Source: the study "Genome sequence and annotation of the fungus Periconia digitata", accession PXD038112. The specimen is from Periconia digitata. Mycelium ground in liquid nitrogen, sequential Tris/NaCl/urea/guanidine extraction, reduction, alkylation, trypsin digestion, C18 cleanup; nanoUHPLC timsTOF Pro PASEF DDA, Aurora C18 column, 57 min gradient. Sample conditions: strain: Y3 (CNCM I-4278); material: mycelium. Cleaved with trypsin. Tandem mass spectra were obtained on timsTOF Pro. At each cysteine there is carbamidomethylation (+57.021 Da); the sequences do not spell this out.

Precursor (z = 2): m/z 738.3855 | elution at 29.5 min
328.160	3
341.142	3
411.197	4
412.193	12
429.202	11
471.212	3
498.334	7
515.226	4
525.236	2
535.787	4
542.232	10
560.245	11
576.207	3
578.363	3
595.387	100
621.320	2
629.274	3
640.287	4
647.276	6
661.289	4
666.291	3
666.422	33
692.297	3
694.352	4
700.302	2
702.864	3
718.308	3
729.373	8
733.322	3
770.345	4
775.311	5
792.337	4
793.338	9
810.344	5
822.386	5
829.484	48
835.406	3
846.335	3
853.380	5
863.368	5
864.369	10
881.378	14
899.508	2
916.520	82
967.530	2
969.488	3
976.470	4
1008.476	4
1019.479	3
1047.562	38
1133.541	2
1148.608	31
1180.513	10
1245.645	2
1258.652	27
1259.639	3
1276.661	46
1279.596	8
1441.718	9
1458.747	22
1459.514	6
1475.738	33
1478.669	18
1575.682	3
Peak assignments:
  328.160 b3
  411.197 b4-H2O
  429.202 b4
  498.334 y4
  542.232 b5-H2O
  560.245 b5
  578.363 y5-NH3
  595.387 y5
  629.274 b6-H2O
  647.276 b6
  666.422 y6
  694.352 y12-NH3^2
  702.864 y12^2
  729.373 parent-H2O^2
  792.337 b7-H2O
  810.344 b7
  829.484 y7
  853.380 a8
  863.368 b8-H2O
  881.378 b8
  899.508 y8-NH3
  916.520 y8
  1047.562 y9
  1148.608 y10
  1258.652 y11-H2O
  1259.639 y11-NH3
  1276.661 y11
ID: AQQTMSYAPPLLR
Certainty: confident
Mods: none | Molecular formula: C65H106N18O19S | Monoisotopic mass: 1474.7602 Da | Share of listed intensity explained: 70% | From protein: WD40 repeat-like protein (PDIGIT_LOCUS9979, A0A9W4XMC2) | Observed mass: 1474.756 Da